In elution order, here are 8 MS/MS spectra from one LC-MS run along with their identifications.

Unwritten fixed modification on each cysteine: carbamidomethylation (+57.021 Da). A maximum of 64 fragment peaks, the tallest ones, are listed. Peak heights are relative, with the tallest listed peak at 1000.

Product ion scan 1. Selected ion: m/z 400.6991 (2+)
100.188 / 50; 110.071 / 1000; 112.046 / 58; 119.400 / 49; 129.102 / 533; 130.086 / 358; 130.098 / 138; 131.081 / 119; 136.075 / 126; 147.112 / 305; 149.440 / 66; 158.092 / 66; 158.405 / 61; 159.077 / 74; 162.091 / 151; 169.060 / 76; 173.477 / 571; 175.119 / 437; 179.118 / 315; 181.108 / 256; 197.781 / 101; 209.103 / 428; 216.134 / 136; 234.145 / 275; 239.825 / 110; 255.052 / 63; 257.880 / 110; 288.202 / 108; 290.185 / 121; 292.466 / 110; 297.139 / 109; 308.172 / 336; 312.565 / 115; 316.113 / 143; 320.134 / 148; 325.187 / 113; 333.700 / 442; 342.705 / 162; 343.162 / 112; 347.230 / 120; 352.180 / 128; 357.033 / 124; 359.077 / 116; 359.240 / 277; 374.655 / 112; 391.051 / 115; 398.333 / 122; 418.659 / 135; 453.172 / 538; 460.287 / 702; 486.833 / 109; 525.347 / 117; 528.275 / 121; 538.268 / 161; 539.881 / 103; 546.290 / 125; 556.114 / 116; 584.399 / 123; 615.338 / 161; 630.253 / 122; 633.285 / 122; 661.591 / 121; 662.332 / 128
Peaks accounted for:
147.11 → y1
234.15 → y2
347.23 → y3
662.33 → y6
209.10 → b2
453.17 → b4
129.10 → y1-H2O
130.09 → y1-NH3
216.13 → y2-H2O
320.13 → b3-H2O
181.11 → a2
316.11 → int AED
110.07 → H immonium
Ranking:
1. HAEDLSK as its M+1 isotope - 99%
Formula: C33H54N10O13
Calculated monoisotopic mass: 798.3872 Da
Matched intensity: 36%

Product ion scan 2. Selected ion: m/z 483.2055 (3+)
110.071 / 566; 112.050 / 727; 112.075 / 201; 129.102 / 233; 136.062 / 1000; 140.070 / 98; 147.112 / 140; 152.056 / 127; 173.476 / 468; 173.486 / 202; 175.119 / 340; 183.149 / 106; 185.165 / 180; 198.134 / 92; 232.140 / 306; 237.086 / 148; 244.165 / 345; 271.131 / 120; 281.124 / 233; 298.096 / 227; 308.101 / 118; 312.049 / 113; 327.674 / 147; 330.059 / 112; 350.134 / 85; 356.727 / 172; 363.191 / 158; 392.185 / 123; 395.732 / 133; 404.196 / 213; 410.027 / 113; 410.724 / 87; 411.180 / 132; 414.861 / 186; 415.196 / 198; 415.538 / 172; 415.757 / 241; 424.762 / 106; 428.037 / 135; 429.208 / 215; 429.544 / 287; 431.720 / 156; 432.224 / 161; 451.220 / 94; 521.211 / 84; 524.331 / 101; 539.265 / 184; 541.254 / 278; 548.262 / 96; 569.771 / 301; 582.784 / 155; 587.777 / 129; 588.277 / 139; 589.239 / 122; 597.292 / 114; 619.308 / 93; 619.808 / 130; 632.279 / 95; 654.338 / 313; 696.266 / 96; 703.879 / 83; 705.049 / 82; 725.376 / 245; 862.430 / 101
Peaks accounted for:
147.11 → y1
244.17 → y2
404.20 → y3
541.25 → y4
271.13 → y4++
654.34 → y5
327.67 → y5++
725.38 → y6
363.19 → y6++
862.43 → y7
431.72 → y7++
539.27 → y9++
129.10 → y1-H2O
411.18 → int IHC
110.07 → H immonium
432.22 → y7++ isotope
Ranking:
1. MAS[Phospho]SQHAIHCPK as its M+1 isotope - 85%
2. MASS[Phospho]QHAIHCPK as its M+1 isotope - 10%
The doubt is over which residue is modified.
Formula: C56H92N19O20PS2
Calculated monoisotopic mass: 1445.5945 Da
Matched intensity: 28%
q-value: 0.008

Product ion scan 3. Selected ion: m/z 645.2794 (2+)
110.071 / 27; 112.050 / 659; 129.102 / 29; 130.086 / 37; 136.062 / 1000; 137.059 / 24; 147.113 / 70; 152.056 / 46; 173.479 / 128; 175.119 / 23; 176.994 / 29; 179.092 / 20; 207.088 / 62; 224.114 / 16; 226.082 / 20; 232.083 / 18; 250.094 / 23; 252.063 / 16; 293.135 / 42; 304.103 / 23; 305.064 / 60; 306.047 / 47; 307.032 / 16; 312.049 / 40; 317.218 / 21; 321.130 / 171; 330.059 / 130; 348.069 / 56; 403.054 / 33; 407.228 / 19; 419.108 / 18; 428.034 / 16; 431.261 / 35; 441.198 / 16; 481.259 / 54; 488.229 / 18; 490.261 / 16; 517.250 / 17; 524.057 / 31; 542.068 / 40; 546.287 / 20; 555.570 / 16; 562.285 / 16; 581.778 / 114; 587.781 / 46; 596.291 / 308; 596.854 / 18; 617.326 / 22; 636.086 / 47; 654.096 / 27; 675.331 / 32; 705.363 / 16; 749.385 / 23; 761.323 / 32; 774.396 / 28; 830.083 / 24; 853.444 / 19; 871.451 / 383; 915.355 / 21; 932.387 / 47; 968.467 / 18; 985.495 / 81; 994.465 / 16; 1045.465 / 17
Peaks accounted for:
147.11 → y1
317.22 → y3
431.26 → y4
546.29 → y5
675.33 → y6
774.40 → y7
871.45 → y8
985.50 → y9
305.06 → b2
419.11 → b3
129.10 → y1-H2O
130.09 → y1-NH3
853.44 → y8-H2O
968.47 → y9-NH3
207.09 → b2-H3PO4
321.13 → b3-H3PO4
517.25 → b5-H3PO4
761.32 → b7-H3PO4
932.39 → b9-H3PO4
1045.47 → b10-H3PO4
596.29 → parent-H3PO4++
441.20 → int PVED
110.07 → H immonium
Ranking:
1. S[Phospho]HNPVEDNGIK - 99%
Formula: C50H81N16O22P
Calculated monoisotopic mass: 1288.5449 Da
Matched intensity: 34%

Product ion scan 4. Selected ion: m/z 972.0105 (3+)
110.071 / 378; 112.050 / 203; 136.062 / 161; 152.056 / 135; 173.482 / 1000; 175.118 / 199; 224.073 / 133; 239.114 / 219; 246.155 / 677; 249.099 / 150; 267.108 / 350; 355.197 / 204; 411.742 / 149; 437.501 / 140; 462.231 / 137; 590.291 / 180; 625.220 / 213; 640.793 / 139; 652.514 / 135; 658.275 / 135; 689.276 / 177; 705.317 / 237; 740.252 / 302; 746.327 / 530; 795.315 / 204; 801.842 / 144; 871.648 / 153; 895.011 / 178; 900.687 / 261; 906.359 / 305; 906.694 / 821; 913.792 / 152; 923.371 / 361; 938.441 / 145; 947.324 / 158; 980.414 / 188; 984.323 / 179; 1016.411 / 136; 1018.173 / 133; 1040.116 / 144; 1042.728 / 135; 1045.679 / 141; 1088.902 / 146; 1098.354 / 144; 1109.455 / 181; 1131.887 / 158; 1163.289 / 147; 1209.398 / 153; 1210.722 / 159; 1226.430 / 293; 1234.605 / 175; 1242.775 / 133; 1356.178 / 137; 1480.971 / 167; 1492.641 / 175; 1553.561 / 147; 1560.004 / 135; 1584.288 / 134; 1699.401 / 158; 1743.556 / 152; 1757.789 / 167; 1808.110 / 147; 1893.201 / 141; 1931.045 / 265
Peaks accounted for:
175.12 → y1
246.16 → y2
462.23 → y4
590.29 → y5
705.32 → y6
267.11 → b2
625.22 → b6
740.25 → b7
984.32 → b9
1098.35 → b10
1226.43 → b11
689.28 → y12-H3PO4++
795.32 → y14-H3PO4++
249.10 → b2-H2O
1209.40 → b11-NH3
239.11 → a2
110.07 → H immonium
Ranking:
1. HEDGDADEDNQPDGLES[Phospho]S[Phospho]HDQTDAR as its M+1 isotope - 99%
Formula: C106H159N35O58P2
Calculated monoisotopic mass: 2912.0043 Da
Matched intensity: 30%

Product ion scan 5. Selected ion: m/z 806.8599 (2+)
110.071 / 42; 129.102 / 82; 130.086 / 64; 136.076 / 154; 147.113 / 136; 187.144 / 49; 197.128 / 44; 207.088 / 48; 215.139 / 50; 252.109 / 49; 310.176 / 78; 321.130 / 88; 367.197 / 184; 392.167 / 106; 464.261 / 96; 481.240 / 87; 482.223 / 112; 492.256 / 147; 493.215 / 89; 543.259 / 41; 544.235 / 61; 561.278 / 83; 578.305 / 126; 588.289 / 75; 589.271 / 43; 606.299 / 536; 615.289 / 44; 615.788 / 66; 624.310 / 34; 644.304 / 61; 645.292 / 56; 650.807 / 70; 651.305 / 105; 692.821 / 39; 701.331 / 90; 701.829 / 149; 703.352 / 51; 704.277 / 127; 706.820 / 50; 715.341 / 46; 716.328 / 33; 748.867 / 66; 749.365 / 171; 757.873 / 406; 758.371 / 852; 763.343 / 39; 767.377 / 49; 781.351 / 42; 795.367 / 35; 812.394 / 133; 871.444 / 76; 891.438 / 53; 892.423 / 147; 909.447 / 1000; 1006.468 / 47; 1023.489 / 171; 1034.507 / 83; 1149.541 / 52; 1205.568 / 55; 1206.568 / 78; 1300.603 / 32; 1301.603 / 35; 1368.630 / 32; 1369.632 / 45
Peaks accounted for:
147.11 → y1
310.18 → y2
367.20 → y3
481.24 → y4
644.30 → y5
715.34 → y6
812.39 → y7
909.45 → y8
1023.49 → y9
215.14 → b2
704.28 → b6
129.10 → y1-H2O
130.09 → y1-NH3
795.37 → y7-NH3
892.42 → y8-NH3
1006.47 → y9-NH3
615.29 → y11-H3PO4++
1300.60 → y12-H3PO4
650.81 → y12-H3PO4++
701.33 → y13-H3PO4++
197.13 → b2-H2O
492.26 → b5-H3PO4
606.30 → b6-H3PO4
703.35 → b7-H3PO4
392.17 → b7-H2O++
871.44 → b9-H3PO4
1034.51 → b10-H3PO4
1205.57 → b12-H3PO4
1368.63 → b13-H3PO4
187.14 → a2
757.87 → parent-H3PO4++
252.11 → int HN
543.26 → int PPAYN
110.07 → H immonium
136.08 → Y immonium
615.79 → y11-H3PO4++ isotope
651.31 → y12-H3PO4++ isotope
701.83 → y13-H3PO4++ isotope
1206.57 → b12-H3PO4 isotope
1301.60 → y12-H3PO4 isotope
1369.63 → b13-H3PO4 isotope
Ranking:
1. ITAS[Phospho]HNPPAYNGYK - 99%
Formula: C69H102N19O24P
Calculated monoisotopic mass: 1611.7083 Da
Matched intensity: 68%

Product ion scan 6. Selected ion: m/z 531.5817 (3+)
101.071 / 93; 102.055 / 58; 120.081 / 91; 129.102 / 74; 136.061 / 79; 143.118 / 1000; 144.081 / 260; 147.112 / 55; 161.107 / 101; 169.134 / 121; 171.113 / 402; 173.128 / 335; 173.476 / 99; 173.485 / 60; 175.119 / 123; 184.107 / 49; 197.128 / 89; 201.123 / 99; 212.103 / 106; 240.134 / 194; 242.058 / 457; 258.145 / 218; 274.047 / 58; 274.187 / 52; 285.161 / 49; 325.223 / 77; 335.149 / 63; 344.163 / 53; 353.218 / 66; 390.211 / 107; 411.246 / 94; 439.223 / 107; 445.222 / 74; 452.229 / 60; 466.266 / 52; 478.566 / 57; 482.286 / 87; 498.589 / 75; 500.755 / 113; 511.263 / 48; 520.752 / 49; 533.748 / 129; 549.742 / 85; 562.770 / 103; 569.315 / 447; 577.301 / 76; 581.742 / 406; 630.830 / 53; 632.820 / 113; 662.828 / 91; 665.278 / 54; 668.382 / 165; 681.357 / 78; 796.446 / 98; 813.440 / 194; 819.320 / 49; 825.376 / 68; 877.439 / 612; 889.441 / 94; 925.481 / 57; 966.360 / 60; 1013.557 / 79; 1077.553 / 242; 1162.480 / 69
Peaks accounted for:
175.12 → y1
274.19 → y2
411.25 → y3
482.29 → y4
569.32 → y5
285.16 → y5++
668.38 → y6
796.45 → y7
925.48 → y8
577.30 → y10++
390.21 → y7-NH3++
632.82 → y11-NH3++
212.10 → b2-H3PO4
825.38 → b7-H3PO4
1162.48 → b10-H2O
101.07 → Q immonium
102.06 → E immonium
Ranking:
1. T[Phospho]QQDLEQVSAHVR as its M+2 isotope - 99%
Formula: C62H104N21O26P
Calculated monoisotopic mass: 1589.7199 Da
Matched intensity: 21%

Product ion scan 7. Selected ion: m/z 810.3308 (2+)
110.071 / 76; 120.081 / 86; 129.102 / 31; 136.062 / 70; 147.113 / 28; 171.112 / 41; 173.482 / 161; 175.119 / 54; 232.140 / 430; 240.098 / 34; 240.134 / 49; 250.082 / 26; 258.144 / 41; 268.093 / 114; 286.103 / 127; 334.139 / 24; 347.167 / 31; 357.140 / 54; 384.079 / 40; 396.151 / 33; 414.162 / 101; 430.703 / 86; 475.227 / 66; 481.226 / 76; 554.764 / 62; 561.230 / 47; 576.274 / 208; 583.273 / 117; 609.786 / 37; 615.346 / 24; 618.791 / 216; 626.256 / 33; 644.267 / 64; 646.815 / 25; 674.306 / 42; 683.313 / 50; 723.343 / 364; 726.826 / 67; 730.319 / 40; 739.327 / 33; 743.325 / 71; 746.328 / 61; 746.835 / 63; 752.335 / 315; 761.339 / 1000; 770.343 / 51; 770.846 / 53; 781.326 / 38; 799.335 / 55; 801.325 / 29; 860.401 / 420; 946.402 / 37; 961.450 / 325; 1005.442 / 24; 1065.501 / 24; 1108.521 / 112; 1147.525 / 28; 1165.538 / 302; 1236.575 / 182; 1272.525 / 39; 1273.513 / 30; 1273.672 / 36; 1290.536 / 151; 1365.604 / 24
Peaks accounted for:
175.12 → y1
232.14 → y2
347.17 → y3
475.23 → y4
576.27 → y5
723.34 → y6
860.40 → y7
430.70 → y7++
961.45 → y8
481.23 → y8++
1108.52 → y9
554.76 → y9++
1165.54 → y10
583.27 → y10++
1236.58 → y11
618.79 → y11++
683.31 → y12++
726.83 → y13++
384.08 → b3
1147.53 → y10-H2O
609.79 → y11-H2O++
674.31 → y12-H2O++
286.10 → b3-H3PO4
357.14 → b4-H3PO4
414.16 → b5-H3PO4
561.23 → b6-H3PO4
799.34 → b8-H3PO4
946.40 → b9-H3PO4
1290.54 → b12-H3PO4
761.34 → parent-H3PO4++
801.33 → parent-H2O++
110.07 → H immonium
120.08 → F immonium
Ranking:
1. S[Phospho]SEAGFTHFTQDGR - 85%
2. SS[Phospho]EAGFTHFTQDGR - 10%
The doubt is over which residue is modified.
Formula: C65H95N20O27P
Calculated monoisotopic mass: 1618.6413 Da
Matched intensity: 75%

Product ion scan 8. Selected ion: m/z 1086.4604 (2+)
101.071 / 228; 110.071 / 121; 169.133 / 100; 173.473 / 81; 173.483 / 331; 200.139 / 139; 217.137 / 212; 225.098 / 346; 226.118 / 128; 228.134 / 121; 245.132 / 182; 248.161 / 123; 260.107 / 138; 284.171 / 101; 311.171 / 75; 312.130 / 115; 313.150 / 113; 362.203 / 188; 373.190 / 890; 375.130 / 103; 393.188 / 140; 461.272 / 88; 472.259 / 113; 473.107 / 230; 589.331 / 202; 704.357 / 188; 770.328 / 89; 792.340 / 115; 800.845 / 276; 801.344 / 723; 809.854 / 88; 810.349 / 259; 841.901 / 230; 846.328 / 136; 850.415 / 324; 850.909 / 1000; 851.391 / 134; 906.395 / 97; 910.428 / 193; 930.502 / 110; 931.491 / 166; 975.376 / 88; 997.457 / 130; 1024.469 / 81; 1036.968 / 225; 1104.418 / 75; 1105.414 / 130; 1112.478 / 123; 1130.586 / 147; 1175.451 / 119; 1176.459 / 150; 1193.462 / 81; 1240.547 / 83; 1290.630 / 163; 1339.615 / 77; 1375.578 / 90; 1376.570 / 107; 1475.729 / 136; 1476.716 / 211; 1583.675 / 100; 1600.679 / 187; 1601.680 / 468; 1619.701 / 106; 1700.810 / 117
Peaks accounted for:
284.17 → y2
1193.46 → y9
245.13 → b2
373.19 → b3
472.26 → b4
846.33 → y6-H2O
975.38 → y7-H2O
1104.42 → y8-H2O
1175.45 → y9-H2O
1375.58 → y11-H3PO4
1600.68 → y13-H3PO4
800.85 → y13-H3PO4++
217.14 → a2
101.07 → Q immonium
110.07 → H immonium
801.34 → y13-H3PO4++ isotope
1105.41 → y8-H2O isotope
1176.46 → y9-H2O isotope
1376.57 → y11-H3PO4 isotope
1601.68 → y13-H3PO4 isotope
Ranking:
1. LMQVPQS[Phospho]LAEEHY[Phospho]AEHK as its M+2 isotope - 90%
Formula: C88H138N24O34P2S
Calculated monoisotopic mass: 2168.9003 Da
Matched intensity: 38%

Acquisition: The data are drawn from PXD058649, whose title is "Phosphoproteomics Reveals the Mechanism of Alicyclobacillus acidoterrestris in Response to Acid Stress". In terms of species, the sample is from Alicyclobacillus acidoterrestris. The study asks how the juice-spoilage bacterium Alicyclobacillus acidoterrestris responds to acid stress at the level of protein phosphorylation. Log-phase cells were moved into medium at pH 2.0, 2.5, 3.0 or 4.0 (control) for 20 or 60 minutes and analysed by quantitative phosphoproteomics. Protein cleavage by trypsin. The peptide ions were fragmented by HCD; the mass spectrometer was Q Exactive HF.